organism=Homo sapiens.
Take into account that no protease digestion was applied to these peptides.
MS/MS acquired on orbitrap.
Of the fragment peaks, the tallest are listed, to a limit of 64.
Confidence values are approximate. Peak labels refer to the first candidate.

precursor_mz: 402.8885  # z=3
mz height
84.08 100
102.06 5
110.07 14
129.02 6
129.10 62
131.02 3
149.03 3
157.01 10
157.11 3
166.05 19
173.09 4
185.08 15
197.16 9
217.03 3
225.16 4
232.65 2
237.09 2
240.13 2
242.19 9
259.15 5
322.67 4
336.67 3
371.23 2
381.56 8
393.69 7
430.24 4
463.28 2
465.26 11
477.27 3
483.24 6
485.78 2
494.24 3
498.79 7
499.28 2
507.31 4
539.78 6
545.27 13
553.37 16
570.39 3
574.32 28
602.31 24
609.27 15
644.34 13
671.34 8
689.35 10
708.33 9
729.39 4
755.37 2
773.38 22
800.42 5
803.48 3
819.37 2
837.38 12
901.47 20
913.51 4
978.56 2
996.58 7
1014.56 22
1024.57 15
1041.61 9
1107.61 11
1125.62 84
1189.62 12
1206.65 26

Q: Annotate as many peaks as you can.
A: 84.08 -> imm(K-17), 1206.65 -> prec, 1014.56 -> y9-64, 773.38 -> y7-64, 901.47 -> y8-64, 166.05 -> y1, 609.27 -> y5, 1024.57 -> b9-17, 545.27 -> y5-64, 644.34 -> y6-64, 837.38 -> y7, 708.33 -> y6, 1041.61 -> b9, 242.19 -> b2, 381.56 -> prec-64^3+, 483.24 -> y8^2+, 539.78 -> y9^2+, 102.06 -> imm(E), 430.24 -> y4-64, 225.16 -> b2-17, 173.09 -> y2-64, 494.24 -> y4, 477.27 -> b8-17^2+, 237.09 -> y2, 485.78 -> b8^2+, 819.37 -> y7-18

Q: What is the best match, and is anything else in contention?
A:
  KLKEVDRTAM[Oxidation] 0.99

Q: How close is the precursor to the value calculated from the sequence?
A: The theoretical m/z is 402.8885, which gives an error of -0.1 ppm.

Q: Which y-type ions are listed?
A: y1, y2, y4, y5, y6, y7, y8 and y9.

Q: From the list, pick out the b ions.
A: b2, b8 and b9.